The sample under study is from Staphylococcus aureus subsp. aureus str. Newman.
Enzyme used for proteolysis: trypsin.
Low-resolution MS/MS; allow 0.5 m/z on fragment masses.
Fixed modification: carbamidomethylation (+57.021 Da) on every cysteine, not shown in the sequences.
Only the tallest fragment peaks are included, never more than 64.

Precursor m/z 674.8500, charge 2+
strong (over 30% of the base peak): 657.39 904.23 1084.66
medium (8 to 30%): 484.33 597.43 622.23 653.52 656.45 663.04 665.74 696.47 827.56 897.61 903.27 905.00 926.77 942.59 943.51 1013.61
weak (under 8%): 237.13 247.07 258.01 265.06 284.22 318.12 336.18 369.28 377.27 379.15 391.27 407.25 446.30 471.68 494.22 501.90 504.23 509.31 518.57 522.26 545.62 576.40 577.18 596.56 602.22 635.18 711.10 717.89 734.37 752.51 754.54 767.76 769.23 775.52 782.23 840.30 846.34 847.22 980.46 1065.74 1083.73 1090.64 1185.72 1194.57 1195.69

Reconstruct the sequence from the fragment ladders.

The precursor at m/z 674.8500 with charge 2+ has a neutral mass of 1347.685 Da.

Starting from water plus a proton (19.018), the y series reads from the C-terminus:
y? 369.28: +350.26 = a stretch that the mass alone does not identify
y? 484.33: +115.05 = D
y? 597.43: +113.10 = L/I
y? 696.47: +99.04 = V
y? 827.56: +131.09 = M
y? 942.59: +115.03 = D
y? 1013.61: +71.02 = A
y? 1084.66: +71.05 = A
y? 1185.72: +101.06 = T
What is left from the last y ion to MH+: 162.97 = Y

The b series is read from the N-terminus and starts from a proton (1.007):
b2 265.06: +264.05 = a gap that fits T + Y (order open)
b3 336.18: +71.12 = A
b4 407.25: +71.07 = A
b5 522.26: +115.01 = D
b6 653.52: +131.26 = M
b7 752.51: +98.99 = V
b9 980.46: +227.95 = a gap that fits D + L/I, or E + V, or M + P, or N + N (order open)
b11 1194.57: +214.11 = a gap that fits D + V, or L/I + T (order open)
Beyond the last b ion, up to the whole peptide (MH+, less water): 136.11 = a stretch that the mass alone does not identify

Partial sequence: YTAADMVLD<gap 214.11><gap 136.11>. Any L could be I.

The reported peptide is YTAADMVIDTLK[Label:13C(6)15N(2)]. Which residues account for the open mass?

Gap 214.11 -> TL (214.132)
Gap 136.11 -> K[Label:13C(6)15N(2)] (136.109)
Whole peptide: calculated 1347.684 Da, measured 1347.685.

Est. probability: 0.99
Explained peaks: 369.28 y3, 484.33 y4, 597.43 y5, 696.47 y6, 827.56 y7, 942.59 y8, 1013.61 y9, 1084.66 y10, 1185.72 y11, 265.06 b2, 336.18 b3, 407.25 b4, 522.26 b5, 653.52 b6, 752.51 b7, 980.46 b9, 1194.57 b11, 318.12 b3-H2O, 504.23 b5-H2O, 734.37 b7-H2O, 237.13 a2, 494.22 a5, 665.74 precursor-H2O++, 943.51 y8 iso1